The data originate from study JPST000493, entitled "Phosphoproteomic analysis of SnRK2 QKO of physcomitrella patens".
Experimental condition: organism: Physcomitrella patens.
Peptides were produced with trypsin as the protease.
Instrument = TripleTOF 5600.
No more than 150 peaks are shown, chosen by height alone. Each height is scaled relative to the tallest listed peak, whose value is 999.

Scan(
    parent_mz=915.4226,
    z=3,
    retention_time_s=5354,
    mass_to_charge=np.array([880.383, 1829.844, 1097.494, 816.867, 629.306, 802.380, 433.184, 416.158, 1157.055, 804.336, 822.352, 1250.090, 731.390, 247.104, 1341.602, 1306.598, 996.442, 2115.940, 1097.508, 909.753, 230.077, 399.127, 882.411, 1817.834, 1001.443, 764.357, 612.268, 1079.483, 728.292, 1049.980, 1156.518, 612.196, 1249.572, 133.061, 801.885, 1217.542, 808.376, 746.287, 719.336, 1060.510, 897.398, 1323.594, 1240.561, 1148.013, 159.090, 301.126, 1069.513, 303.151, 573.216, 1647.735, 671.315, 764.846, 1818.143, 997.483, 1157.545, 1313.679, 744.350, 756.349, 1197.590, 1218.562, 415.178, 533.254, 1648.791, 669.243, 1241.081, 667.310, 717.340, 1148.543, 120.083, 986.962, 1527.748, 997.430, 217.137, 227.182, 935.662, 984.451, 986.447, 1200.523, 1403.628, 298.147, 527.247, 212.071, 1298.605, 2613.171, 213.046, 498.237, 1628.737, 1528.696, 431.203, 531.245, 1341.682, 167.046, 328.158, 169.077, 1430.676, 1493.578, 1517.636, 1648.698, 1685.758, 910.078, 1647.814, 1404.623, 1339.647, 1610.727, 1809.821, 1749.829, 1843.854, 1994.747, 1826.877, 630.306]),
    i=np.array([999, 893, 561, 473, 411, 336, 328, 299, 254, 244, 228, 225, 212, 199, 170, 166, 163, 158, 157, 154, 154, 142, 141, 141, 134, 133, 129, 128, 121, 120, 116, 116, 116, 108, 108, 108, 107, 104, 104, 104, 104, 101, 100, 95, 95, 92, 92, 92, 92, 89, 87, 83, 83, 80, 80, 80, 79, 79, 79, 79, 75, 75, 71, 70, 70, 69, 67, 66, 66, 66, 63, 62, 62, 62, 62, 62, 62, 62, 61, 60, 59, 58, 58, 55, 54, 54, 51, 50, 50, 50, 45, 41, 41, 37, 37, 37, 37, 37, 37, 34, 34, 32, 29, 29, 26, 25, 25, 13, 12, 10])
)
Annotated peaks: y5 (629.306); y3 (433.184); y3-NH3 (416.158); y2 (247.104); b11 (1341.602); b22^2+ (1306.598); b8 (996.442); b18 (2115.940); b9 (1097.508); precursor-NH3^3+ (909.753); y2-NH3 (230.077); b7 (882.411); b12^2+ (764.357); y5-NH3 (612.268); b9-H2O (1079.483); b18-NH3^2+ (1049.980); b20^2+ (1156.518); b21^2+ (1249.572); y1 (133.061); y11 (1217.542); b6 (719.336); b11-H2O (1323.594); b21-H2O^2+ (1240.561); b20-NH3^2+ (1148.013); immonium W (159.090); y14 (1647.735); b11^2+ (671.315); b21-NH3^2+ (1241.081); immonium F (120.083); y9-H2O (997.430); b16^2+ (986.447); y11-NH3 (1200.523); y12 (1403.628); b13 (1628.737); int PFW (431.203); y12 iso1 (1404.623); b13-H2O (1610.727); b15 (1843.854); y5 iso1 (630.306)
Putative peptide: YRPSSQYNTPFWTTNQGSPVWNN - 99%
Mods: none | Chemical formula: C124H170N34O38 | Calculated monoisotopic mass: 2743.2415 Da | Precursor error: +1.6 ppm | Intensity explained: 35% | Cleavages seen: 13 of 22 | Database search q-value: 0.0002 | Measured neutral mass: 2743.246 Da | Order taken from the database: Y1-Q6, P10-F11, T14-N15, G17-S18, P19-V20